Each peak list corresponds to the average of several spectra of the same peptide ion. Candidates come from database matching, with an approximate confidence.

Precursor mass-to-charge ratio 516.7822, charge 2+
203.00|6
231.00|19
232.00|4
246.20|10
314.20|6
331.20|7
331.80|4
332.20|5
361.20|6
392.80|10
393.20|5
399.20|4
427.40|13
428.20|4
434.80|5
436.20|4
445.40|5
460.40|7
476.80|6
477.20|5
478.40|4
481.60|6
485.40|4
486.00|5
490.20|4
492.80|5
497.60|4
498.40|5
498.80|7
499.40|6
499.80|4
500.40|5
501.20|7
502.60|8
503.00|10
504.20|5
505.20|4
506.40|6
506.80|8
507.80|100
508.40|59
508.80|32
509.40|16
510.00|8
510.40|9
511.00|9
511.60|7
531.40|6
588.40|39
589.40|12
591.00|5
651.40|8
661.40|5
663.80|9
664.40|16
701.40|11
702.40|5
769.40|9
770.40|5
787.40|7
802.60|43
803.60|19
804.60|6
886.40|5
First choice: TETIGAVDVK
Conf.: high
Calculated monoisotopic mass: 1031.5499 Da; Bond coverage: 8 of 9; Residues the ladder does not order: T1-E2
Fragment matches:
203.00|6 "?"
231.00|19 "b2"
232.00|4 "?"
246.20|10 "y2"
314.20|6 "b3-H2O"
331.20|7 "?"
331.80|4 "?"
332.20|5 "b3"
361.20|6 "y3"
392.80|10 "y8-H2O^2+"
393.20|5 "?"
399.20|4 "?"
427.40|13 "?"
428.20|4 "?"
434.80|5 "?"
436.20|4 "?"
445.40|5 "?"
460.40|7 "y4"
476.80|6 "?"
477.20|5 "?"
478.40|4 "?"
481.60|6 "?"
485.40|4 "?"
486.00|5 "?"
490.20|4 "?"
492.80|5 "?"
497.60|4 "?"
498.40|5 "?"
498.80|7 "?"
499.40|6 "?"
499.80|4 "?"
500.40|5 "?"
501.20|7 "?"
502.60|8 "?"
503.00|10 "?"
504.20|5 "?"
505.20|4 "?"
506.40|6 "?"
506.80|8 "?"
507.80|100 "precursor-H2O^2+"
508.40|59 "?"
508.80|32 "?"
509.40|16 "?"
510.00|8 "?"
510.40|9 "?"
511.00|9 "?"
511.60|7 "?"
531.40|6 "y5"
588.40|39 "y6"
589.40|12 "y6 13C"
591.00|5 "?"
651.40|8 "?"
661.40|5 "?"
663.80|9 "?"
664.40|16 "?"
701.40|11 "y7"
702.40|5 "y7 13C"
769.40|9 "b8-H2O"
770.40|5 "b8-H2O 13C"
787.40|7 "b8"
802.60|43 "y8"
803.60|19 "y8 13C"
804.60|6 "?"
886.40|5 "b9"

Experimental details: Source species: Danio rerio. MS/MS fragmentation: CID. Fragment tolerance: 0.5 m/z.